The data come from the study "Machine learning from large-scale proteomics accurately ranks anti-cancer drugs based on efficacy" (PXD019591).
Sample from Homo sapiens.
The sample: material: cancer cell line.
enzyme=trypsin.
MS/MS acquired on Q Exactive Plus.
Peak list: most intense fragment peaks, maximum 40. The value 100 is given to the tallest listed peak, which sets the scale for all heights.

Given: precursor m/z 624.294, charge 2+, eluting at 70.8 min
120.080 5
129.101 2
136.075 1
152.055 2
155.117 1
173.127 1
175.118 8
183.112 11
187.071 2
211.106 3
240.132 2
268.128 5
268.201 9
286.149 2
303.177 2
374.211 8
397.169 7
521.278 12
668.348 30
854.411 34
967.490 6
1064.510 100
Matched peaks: 175.118 y1, 303.177 y2, 374.211 y3, 521.278 y4, 668.348 y5, 854.411 y7, 967.490 y8, 286.149 y2-NH3, 183.112 b2-H3PO4, 187.071 internal GE, 120.080 imm F
Putative IDs:
  LS(ph)LGEFFAQR (confidence 0.99)
PTMs: phosphorylation on S2
Intensity explained: 48%
Cleavages seen: 7 of 9
Taxon: Homo sapiens
Precursor neutral mass: 1246.573 Da